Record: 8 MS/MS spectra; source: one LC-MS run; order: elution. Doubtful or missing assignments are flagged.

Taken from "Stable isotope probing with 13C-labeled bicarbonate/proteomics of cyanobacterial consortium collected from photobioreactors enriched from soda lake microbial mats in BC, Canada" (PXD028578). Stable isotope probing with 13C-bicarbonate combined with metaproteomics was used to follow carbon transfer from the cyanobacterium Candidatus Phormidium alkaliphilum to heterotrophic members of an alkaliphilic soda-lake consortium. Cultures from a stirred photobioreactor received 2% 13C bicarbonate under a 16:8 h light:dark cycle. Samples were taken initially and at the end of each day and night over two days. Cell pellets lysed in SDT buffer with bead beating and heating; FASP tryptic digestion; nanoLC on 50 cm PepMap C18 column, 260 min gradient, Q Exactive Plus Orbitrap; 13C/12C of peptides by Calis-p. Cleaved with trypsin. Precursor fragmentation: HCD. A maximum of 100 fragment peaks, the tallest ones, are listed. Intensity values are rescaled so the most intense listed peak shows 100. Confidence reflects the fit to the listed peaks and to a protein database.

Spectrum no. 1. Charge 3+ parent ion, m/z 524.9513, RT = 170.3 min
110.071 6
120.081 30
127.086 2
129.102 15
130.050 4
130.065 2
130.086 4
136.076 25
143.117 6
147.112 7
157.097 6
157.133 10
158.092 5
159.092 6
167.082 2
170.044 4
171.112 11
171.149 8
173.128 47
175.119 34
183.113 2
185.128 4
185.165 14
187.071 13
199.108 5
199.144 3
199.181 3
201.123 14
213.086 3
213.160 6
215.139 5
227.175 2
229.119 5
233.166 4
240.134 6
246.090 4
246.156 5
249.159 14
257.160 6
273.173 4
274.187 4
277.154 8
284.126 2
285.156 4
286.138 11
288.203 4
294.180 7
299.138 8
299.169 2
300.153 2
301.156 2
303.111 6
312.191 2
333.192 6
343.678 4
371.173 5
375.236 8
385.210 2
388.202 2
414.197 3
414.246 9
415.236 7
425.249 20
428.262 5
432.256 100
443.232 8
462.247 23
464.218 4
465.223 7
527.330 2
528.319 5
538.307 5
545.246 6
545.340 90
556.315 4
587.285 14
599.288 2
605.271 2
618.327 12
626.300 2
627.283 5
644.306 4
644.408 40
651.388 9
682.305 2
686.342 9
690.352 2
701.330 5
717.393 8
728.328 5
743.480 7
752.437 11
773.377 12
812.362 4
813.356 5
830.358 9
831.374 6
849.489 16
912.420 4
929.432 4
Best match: unknown

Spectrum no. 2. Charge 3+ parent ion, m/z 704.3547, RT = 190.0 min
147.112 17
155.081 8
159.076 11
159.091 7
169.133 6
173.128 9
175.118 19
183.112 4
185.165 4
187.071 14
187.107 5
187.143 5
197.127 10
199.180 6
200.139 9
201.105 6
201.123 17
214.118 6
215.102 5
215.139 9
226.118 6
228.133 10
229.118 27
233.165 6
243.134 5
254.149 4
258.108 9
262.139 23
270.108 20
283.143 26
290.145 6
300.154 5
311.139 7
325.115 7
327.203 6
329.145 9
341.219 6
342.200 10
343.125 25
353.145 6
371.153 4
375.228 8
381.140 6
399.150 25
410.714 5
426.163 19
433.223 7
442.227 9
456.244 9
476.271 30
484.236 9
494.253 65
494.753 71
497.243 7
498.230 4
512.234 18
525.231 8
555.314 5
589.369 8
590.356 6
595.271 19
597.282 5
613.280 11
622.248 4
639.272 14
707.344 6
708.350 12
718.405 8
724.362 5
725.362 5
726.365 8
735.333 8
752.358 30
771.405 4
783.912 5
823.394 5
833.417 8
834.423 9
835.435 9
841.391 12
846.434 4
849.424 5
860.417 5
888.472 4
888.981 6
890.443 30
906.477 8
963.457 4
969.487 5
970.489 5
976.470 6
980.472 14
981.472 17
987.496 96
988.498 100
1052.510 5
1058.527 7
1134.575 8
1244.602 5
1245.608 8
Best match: FYDVNLLDAAPGDEITIDK with an M+2 precursor 99%
Fragment matches: 988.498 [y9 iso1], 987.496 [y9], 494.753 [y9++ iso1], 494.253 [y9++], 752.358 [b6], 476.271 [y4], 890.443 [y8], 283.143 [a2], 399.150 [PGDE internal], 262.139 [y2], 270.108 [PGD internal], 426.163 [b3], 512.234 [PGDEI internal], 981.472 [y18++], 147.112 [y1], 980.472 [b8], 639.272 [b5], 613.280 [PGDEIT internal], 342.200 [LLD internal], 456.244 [NLLD internal], 834.423 [y7 iso1], 442.227 [DVNL internal], 258.108 [DAA internal], 329.145 [DVN internal], 735.333 [b6-NH3], 726.365 [a6 iso2], 1245.608 [y12 iso1], 375.228 [y3], 718.405 [y6], 833.417 [y7], 525.231 [b4], 311.139 [b2], 1058.527 [y10], 341.219 [NLL internal], 327.203 [VNL internal], 226.118 [APG internal], 300.154 [LDA internal], 970.489 [y9-NH3], 725.362 [a6 iso1], 1244.602 [y12], 969.487 [y9-H2O], 783.912 [y15-H2O++], 724.362 [a6], 622.248 [b5-NH3], 963.457 [b8-NH3]

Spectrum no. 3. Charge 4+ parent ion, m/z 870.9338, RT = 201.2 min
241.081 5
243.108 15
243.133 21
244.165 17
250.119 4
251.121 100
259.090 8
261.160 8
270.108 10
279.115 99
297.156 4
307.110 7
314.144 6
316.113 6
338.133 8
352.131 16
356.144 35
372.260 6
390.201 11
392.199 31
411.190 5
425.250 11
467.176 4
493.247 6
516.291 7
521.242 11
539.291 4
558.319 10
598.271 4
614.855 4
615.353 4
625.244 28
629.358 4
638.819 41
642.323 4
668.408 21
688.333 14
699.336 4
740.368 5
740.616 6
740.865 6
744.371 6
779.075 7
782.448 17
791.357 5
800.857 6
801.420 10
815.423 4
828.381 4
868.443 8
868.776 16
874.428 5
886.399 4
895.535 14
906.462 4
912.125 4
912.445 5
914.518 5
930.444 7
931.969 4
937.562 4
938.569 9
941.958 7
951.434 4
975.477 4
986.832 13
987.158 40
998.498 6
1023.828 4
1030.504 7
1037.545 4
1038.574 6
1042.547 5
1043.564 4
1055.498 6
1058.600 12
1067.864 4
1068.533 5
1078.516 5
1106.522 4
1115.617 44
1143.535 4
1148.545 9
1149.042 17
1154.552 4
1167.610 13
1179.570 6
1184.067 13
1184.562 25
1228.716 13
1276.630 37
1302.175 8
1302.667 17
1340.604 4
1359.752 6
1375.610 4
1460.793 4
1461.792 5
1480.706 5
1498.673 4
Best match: MFIEPEEPGDPFKVSDAETMLGYINPQAKPK with an M+2 precursor 99%
Fragment matches: 251.121 [a2], 279.115 [b2], 1115.617 [y10], 356.144 [EPE internal], 392.199 [b3], 625.244 [PEEPGD internal], 668.408 [y6], 243.133 [IE internal], 782.448 [y7], 244.165 [y2], 868.776 [y24+++ iso1], 895.535 [y8], 1167.610 [y21++], 1058.600 [y9], 521.242 [b4], 425.250 [PQAK internal], 390.201 [FIE internal], 558.319 [y10++], 270.108 [PGD internal], 261.160 [FI internal], 868.443 [y24+++], 259.090 [EE internal], 338.133 [EPE-H2O internal], 493.247 [a4], 372.260 [y3], 1359.752 [y12], 316.113 [DAE internal], 1461.792 [y13 iso1], 241.081 [EE-H2O internal], 1340.604 [b24-NH3++], 1460.793 [y13], 615.353 [y11++ iso1], 642.323 [PGDPFK internal], 931.969 [y17++], 614.855 [y11++], 297.156 [PQA internal]

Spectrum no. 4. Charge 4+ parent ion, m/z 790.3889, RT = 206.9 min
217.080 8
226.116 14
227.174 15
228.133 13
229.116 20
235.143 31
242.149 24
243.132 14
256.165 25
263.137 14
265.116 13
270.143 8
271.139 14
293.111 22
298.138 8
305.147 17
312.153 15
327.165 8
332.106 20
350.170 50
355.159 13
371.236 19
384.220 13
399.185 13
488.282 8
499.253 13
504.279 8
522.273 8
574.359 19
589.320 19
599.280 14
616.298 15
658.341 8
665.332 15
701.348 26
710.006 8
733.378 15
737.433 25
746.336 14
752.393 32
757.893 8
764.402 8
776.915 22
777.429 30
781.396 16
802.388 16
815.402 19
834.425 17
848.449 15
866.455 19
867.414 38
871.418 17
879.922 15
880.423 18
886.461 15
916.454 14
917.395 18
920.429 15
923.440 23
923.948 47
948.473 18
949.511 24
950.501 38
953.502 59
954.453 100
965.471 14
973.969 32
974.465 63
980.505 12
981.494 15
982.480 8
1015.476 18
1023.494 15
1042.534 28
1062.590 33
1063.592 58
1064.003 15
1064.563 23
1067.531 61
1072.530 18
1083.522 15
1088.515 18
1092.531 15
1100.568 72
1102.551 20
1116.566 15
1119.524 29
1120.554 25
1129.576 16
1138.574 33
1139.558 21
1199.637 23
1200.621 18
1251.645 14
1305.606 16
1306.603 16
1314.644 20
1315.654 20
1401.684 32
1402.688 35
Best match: SVYVGNLSYEVTSEDLSDVFSEYGTIKR with an M+1 precursor 99%
Fragment matches: 1100.568 [y9], 974.465 [y17++ iso1], 953.502 [y8], 350.170 [b3], 923.948 [y16++ iso1], 1402.688 [y12 iso1], 973.969 [y17++], 1401.684 [y12], 701.348 [y12++], 737.433 [y6], 1199.637 [y10], 923.440 [y16++], 332.106 [SED internal], 1315.654 [y11 iso1], 1314.644 [y11], 866.455 [y7], 815.402 [y14++], 574.359 [y5], 880.423 [y15++ iso1], 871.418 [y15-NH3++], 802.388 [b8-H2O], 1023.494 [y18++], 879.922 [y15++], 1083.522 [y9-NH3], 848.449 [y7-H2O], 733.378 [b7], 965.471 [b9-H2O], 271.139 [VGN internal], 384.220 [VGNL internal], 757.893 [y13++]

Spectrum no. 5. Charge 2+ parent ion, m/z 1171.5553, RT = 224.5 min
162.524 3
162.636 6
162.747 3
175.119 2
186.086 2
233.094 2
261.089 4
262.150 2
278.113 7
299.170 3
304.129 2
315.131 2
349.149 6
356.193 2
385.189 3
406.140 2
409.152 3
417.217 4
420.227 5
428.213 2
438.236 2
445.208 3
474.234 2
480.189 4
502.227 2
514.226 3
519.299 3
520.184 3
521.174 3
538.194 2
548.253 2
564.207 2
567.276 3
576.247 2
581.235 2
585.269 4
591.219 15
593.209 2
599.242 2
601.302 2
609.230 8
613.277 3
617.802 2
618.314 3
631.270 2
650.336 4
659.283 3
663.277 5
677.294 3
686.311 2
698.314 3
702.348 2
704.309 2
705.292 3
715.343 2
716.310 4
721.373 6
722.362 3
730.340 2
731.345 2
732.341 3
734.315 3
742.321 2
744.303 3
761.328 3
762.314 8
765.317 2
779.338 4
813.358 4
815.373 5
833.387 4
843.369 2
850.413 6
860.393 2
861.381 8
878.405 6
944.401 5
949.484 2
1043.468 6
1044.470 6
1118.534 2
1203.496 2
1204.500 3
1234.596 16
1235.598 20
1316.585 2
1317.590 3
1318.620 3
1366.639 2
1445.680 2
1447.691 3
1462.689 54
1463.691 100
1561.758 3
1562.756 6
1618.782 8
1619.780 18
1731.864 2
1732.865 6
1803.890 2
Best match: EMYNALGVPMPGMVEAMVC(cam)LK with an M+2 precursor 99%
Fragment matches: 1463.691 [y13 iso1], 1462.689 [y13], 1235.598 [y11 iso1], 1619.780 [y15 iso1], 1234.596 [y11], 591.219 [b5-H2O], 762.314 [b7-NH3], 609.230 [b5], 1618.782 [y15], 861.381 [b8-NH3], 1732.865 [y16 iso1], 721.373 [y6], 850.413 [y7], 349.149 [YNA internal], 1562.756 [y14 iso1], 878.405 [b8], 420.227 [y3], 480.189 [MYNA internal], 650.336 [y5], 833.387 [y7-NH3], 779.338 [b7], 261.089 [b2], 585.269 [PGMVEA internal], 761.328 [b7-H2O], 409.152 [MYN internal], 705.292 [b6-NH3], 519.299 [y4], 299.170 [NAL internal], 385.189 [GVPM internal], 1561.758 [y14], 521.174 [b4-NH3], 520.184 [b4-H2O], 704.309 [b6-H2O], 860.393 [b8-H2O], 233.094 [a2], 1731.864 [y16], 949.484 [y8], 356.193 [NALG internal], 406.140 [b3-H2O], 581.235 [a5], 538.194 [b4], 617.802 [y11++]

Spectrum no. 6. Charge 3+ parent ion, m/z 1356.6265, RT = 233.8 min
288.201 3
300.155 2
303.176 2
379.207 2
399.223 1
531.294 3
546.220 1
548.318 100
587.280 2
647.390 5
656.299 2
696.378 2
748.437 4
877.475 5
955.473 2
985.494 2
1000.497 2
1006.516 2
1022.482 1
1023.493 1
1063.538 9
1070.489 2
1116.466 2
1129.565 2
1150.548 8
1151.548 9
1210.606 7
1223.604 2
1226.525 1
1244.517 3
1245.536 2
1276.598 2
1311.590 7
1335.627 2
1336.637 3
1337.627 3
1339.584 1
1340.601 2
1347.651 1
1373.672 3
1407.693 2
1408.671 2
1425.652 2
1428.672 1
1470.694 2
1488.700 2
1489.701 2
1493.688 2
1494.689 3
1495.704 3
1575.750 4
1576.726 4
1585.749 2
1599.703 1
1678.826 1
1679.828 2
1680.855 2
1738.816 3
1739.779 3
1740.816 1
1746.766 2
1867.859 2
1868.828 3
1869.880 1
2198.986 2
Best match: YFSIM(ox)SEGGQGALIDALVDSQEYSDYFGEETVPYLR with an M+2 precursor 90%
Fragment matches: 548.318 [y4], 1063.538 [y9], 1210.606 [y10], 877.475 [y7], 647.390 [y5], 748.437 [y6], 1575.750 [y13], 1373.672 [y11], 1738.816 [y14], 1244.517 [b12], 531.294 [y4-NH3], 288.201 [y2], 1489.701 [y12 iso1], 1488.700 [y12], 1006.516 [y8], 300.155 [IDA internal], 1470.694 [b14], 1116.466 [b10], 1340.601 [b13-NH3], 2198.986 [b21], 1585.749 [b15], 1867.859 [y15], 1226.525 [b12-H2O], 1869.880 [y34-NH3++], 399.223 [DALV internal], 1339.584 [b13-H2O]

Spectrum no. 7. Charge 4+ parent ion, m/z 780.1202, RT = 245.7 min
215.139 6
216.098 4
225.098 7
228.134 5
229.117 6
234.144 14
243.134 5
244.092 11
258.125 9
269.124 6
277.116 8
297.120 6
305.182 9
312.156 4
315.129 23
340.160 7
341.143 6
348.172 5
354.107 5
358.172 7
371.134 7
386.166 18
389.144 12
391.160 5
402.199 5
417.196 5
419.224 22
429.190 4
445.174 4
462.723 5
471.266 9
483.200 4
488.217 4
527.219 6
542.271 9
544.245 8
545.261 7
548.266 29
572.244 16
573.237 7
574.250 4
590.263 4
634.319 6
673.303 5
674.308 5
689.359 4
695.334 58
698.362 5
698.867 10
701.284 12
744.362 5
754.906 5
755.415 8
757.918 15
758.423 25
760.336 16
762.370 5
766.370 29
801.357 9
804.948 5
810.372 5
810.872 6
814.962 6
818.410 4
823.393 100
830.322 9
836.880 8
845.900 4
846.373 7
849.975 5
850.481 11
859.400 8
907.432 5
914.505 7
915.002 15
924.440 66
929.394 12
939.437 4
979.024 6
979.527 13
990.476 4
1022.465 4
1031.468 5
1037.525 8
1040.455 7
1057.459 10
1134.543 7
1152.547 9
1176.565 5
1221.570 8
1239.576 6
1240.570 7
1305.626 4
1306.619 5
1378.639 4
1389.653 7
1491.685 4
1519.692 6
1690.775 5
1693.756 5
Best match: AGTDAWEEVQKGFEAAWSDLTGAFENASK with an M+2 precursor 90%
Fragment matches: 823.393 [y8], 924.440 [y9], 695.334 [y6], 548.266 [y5], 766.370 [y7], 315.129 [ENA internal], 419.224 [y4], 234.144 [y2], 389.144 [WSD internal], 244.092 [EN internal], 1152.547 [y11], 305.182 [y3], 258.125 [AW internal], 801.357 [b15-H2O++], 836.880 [b16-H2O++], 1221.570 [y12-H2O], 1037.525 [y10], 277.116 [FE internal], 1240.570 [y12 iso1], 371.134 [WSD-H2O internal], 1134.543 [y11-H2O], 215.139 [LT internal], 1239.576 [y12], 297.120 [ENA-H2O internal], 229.117 [EV internal], 810.872 [b15++ iso1], 348.172 [y6++], 1690.775 [b16], 810.372 [b15++], 417.196 [SDLT internal], 462.723 [y9++], 391.160 [FEN internal], 228.134 [VQ internal], 402.199 [y4-NH3], 445.174 [WEE internal], 216.098 [EN-CO internal]

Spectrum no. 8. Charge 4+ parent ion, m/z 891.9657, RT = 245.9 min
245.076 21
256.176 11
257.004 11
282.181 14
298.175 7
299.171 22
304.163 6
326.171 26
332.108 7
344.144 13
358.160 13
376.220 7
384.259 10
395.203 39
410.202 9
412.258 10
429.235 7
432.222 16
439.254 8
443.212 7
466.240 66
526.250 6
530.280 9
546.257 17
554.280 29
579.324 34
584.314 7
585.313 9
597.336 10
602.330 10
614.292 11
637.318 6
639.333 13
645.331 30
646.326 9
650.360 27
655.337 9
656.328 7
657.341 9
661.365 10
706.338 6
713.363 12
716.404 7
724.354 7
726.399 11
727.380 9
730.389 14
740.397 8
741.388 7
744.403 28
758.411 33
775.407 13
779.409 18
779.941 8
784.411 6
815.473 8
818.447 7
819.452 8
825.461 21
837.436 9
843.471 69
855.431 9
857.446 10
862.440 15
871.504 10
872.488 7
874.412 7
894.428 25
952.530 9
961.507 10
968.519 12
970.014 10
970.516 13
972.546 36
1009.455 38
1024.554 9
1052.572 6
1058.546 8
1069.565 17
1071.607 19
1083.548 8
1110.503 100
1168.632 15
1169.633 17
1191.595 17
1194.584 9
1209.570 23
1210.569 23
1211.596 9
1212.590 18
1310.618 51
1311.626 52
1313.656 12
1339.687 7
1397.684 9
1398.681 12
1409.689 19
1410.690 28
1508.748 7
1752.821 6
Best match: IQGIGAGFVPEVLDTSLIDEVVTVTDDEAIAYGR with an M+2 precursor 99%
Fragment matches: 1110.503 [y10], 843.471 [b9], 466.240 [y4], 1311.626 [y12 iso1], 1310.618 [y12], 395.203 [y3], 1009.455 [y9], 579.324 [y5], 554.280 [PEVLD internal], 744.403 [b8], 1410.690 [y13 iso1], 650.360 [y6], 326.171 [VPE internal], 894.428 [y8], 1210.569 [y11 iso1], 1209.570 [y11], 299.171 [b3], 245.076 [DE internal], 825.461 [b9-H2O], 1409.689 [y13], 779.409 [y7], 1069.565 [b11], 1169.633 [b12 iso1], 1168.632 [b12], 358.160 [IDE internal], 344.144 [DEV internal], 412.258 [b4], 384.259 [a4], 597.336 [b7], 727.380 [b8-NH3], 815.473 [a9], 439.254 [PEVL internal], 716.404 [a8], 1508.748 [y14], 443.212 [DEVV internal], 429.235 [VLDT internal], 332.108 [TDD internal], 304.163 [GFV internal], 1752.821 [y16]